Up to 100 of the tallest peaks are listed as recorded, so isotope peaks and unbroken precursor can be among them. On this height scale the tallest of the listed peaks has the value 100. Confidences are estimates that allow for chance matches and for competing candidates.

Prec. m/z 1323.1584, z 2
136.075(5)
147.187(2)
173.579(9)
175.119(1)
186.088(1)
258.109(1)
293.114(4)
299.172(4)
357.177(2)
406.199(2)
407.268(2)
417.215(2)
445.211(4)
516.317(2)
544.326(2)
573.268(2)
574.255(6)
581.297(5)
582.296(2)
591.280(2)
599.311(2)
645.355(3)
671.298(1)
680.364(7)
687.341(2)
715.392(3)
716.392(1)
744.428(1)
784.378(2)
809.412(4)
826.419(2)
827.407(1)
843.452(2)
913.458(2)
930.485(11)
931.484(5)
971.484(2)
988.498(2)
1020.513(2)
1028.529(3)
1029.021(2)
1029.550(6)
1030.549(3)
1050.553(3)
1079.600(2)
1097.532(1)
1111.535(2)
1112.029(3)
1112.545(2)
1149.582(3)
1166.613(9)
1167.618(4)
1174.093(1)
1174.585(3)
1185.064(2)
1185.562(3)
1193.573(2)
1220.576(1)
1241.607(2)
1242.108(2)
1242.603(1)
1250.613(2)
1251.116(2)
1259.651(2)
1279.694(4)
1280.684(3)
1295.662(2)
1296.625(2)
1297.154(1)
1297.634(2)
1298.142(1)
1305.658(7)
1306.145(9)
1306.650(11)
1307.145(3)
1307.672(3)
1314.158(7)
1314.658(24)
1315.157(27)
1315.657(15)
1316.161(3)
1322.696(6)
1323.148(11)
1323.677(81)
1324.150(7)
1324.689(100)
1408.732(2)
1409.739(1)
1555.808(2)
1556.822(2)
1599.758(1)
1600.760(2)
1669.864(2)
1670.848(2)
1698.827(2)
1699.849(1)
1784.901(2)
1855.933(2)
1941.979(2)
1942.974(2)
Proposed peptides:
1) QGLYELSANNFELHVSQGNHFIK - 99%
Elemental formula: C119H177N33O36; Calculated monoisotopic mass: 2644.3034 Da; Neutral mass: 2644.302 Da
Peak annotations: 136.075 immonium Y, 186.088 b2, 293.114 int. YE, 299.172 b3, 406.199 int. LYE, 407.268 y3, 445.211 b4-NH3, 544.326 y4, 573.268 b5-H2O, 574.255 b5-NH3, 591.280 b5, 687.341 b6-NH3, 715.392 y6, 716.392 y6 M+1, 826.419 y7-NH3, 843.452 y7, 913.458 y8-NH3, 930.485 y8, 931.484 y8 M+1, 971.484 y17++, 1029.550 y9, 1030.549 y9 M+1, 1111.535 b20-NH3++, 1112.029 b20-NH3++ M+1, 1149.582 y10-NH3, 1166.613 y10, 1167.618 y10 M+1, 1174.093 y20++, 1174.585 y20++ M+1, 1185.064 b21-NH3++, 1185.562 b21-NH3++ M+1, 1193.573 b21++, 1220.576 b11-NH3, 1241.607 b22-NH3++, 1242.108 b22-NH3++ M+1, 1242.603 b22-NH3++ M+2, 1250.613 y22-NH3++, 1251.116 y22-NH3++ M+1, 1279.694 y11, 1314.158 precursor-H2O++, 1314.658 precursor-NH3++, 1315.157 precursor-NH3++ M+1, 1315.657 precursor-NH3++ M+2, 1316.161 precursor-NH3++ M+3, 1408.732 y12, 1409.739 y12 M+1, 1555.808 y13, 1556.822 y13 M+1, 1599.758 b14-NH3, 1600.760 b14-NH3 M+1, 1669.864 y14, 1698.827 b15-NH3, 1941.979 y17, 1942.974 y17 M+1

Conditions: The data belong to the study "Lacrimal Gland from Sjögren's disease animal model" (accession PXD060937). The sample was obtained from Mus musculus. The sample: material: lacrimal gland; strain: BALB/c; health: healthy control; time: 38 weeks of age; extract: urea lysate, S-Trap tryptic digest. Proteolysis was carried out with trypsin. Instrument and fragmentation method: Orbitrap Fusion ETD, HCD.